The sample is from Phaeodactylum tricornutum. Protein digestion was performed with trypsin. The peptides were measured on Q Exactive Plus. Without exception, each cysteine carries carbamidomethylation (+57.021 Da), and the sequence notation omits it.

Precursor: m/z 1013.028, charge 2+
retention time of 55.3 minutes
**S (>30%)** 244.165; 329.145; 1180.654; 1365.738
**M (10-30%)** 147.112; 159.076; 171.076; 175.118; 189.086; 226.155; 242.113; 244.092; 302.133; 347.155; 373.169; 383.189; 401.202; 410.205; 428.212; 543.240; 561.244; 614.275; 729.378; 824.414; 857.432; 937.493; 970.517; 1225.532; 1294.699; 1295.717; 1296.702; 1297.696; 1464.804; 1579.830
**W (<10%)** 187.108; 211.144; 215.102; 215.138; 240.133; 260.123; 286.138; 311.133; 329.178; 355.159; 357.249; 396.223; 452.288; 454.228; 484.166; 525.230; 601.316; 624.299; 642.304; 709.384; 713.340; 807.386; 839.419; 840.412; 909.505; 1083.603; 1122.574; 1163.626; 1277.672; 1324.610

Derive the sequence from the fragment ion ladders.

The uncharged mass of the precursor at m/z 1013.028 (2+) is 2024.041 Da.

Reading from the C-terminal end, the y series starts at water plus a proton (19.018):
y1 147.112: +128.094 = K
y2 244.165: +97.053 = P
y3 357.249: +113.084 = L/I
y5 601.316: +244.067 = perhaps D + E (order unknown)
y6 729.378: +128.062 = Q
y7 857.432: +128.054 = Q
y8 970.517: +113.085 = L/I
y9 1083.603: +113.086 = L/I
y10 1180.654: +97.051 = P
y11 1294.699: +114.045 = N
y12 1365.738: +71.039 = A
y13 1464.804: +99.066 = V
y14 1579.830: +115.026 = D
From the end of the y ladder to the whole peptide (MH+): 445.22 = a gap that this step does not resolve

b ions read from the N-terminal end; the starting point is a proton (1.007):
b2 189.086: +188.079 = perhaps G + M, or S + T (order unknown)
b3 260.123: +71.037 = A
b4 347.155: +87.032 = S
b6 561.244: +214.089 = perhaps D + V (order unknown)

Given the precursor mass, the b ion at 347.155 and the y ion at 1579.830 break bonds that are 99.07 apart: V

These steps get as far as (188.079 Da)ASVDVANPLLQQ(244.067 Da)LPK, leaving the gaps open. L = Leu or Ile.

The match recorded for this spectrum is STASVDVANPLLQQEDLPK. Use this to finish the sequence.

188.079 Da is ST, whose residues add up to 188.080.
244.067 Da is ED, whose residues add up to 244.070.
Its calculated mass is 2024.043 Da, and the precursor gives 2024.041.

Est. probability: 0.99
Peak annotations: y10 1180.654, y2 244.165, b4-H2O 329.145, y12 1365.738, y7 857.432, b3-H2O 242.113, y11 1294.699, y14 1579.830, y8 970.517, b6-H2O 543.240, int(SVD) 302.133, b6 561.244, int(ASVD) 373.169, b4 347.155, b2-H2O 171.076, b5-H2O 428.212, y1 147.112, y6 729.378, int(SVDV) 401.202, int(AS) 159.076, y2-H2O 226.155, b2 189.086, y13 1464.804, b3 260.123, int(PLLQQE) 709.384, int(SV) 187.108, y3 357.249, y7-NH3 840.412, int(PLLQ) 452.288, b8-H2O 713.340, b7-H2O 642.304, int(DVA) 286.138, y5 601.316, int(VD) 215.102, int(ANPL) 396.223, y7-H2O 839.419, y9 1083.603, y10-NH3 1163.626, int(PL) 211.144, y11-NH3 1277.672